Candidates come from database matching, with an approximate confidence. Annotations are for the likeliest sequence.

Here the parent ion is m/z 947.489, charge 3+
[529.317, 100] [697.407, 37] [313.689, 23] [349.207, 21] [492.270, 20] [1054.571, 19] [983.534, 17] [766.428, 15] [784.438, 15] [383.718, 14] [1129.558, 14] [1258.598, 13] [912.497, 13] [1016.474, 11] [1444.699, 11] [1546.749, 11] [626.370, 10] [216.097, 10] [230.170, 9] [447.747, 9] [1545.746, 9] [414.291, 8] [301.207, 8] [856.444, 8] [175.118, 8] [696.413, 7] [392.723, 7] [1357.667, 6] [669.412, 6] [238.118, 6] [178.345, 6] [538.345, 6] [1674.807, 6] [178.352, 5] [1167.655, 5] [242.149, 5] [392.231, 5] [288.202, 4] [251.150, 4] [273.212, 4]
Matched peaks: 529.317 b3, 697.407 b5, 1054.571 b9, 983.534 b8, 766.428 b6-H2O, 784.438 b6, 1129.558 y9, 1258.598 y10, 912.497 b7, 1016.474 y8, 1444.699 y12, 1546.749 y13+i, 626.370 b4, 216.097 int. SQ, 230.170 tag ion, 1545.746 y13, 414.291 b2, 301.207 b1, 856.444 y7, 175.118 y1, 696.413 y6, 1357.667 y11, 669.412 a5, 538.345 y4, 1167.655 b10, 242.149 int. LQ, 288.202 y2, 251.150 int. HL, 273.212 a1
Peptide call: (tmt)-ALDPASQAALQTSVELC(cam)C(cam)GTHLLR - very strong
PTMs: a TMT 6/10/11-plex tag on the N-terminus, carbamidomethylation on C17 and carbamidomethylation on C18 | Molecular formula: C117[13C]4H203N34[15N]O39S2 | Calculated monoisotopic mass: 2839.4523 Da | Explained intensity: 76% | Backbone bonds with an ion: 21 of 23 | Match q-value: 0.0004 | Protein: Alanine--tRNA ligase, mitochondrial (AARS2, Q5JTZ9) | Protein's organism: Homo sapiens | Precursor neutral mass: 2839.445 Da | Cleavage: one end was not made by the enzyme | Residues the ladder does not order: G19-T20, H21-L22

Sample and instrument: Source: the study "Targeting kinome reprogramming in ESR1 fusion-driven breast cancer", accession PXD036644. Species listed for the study: Homo sapiens and Mus musculus. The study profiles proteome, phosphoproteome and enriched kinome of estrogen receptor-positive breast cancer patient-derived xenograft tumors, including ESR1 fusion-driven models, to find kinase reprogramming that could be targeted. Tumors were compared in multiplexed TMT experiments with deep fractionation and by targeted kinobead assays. Sample details: material: patient-derived xenograft tumor; clinical group: ER-positive breast cancer; fraction: 04. Proteins were digested with trypsin. The fragmentation method was HCD, and the measurements were made on LTQ Orbitrap.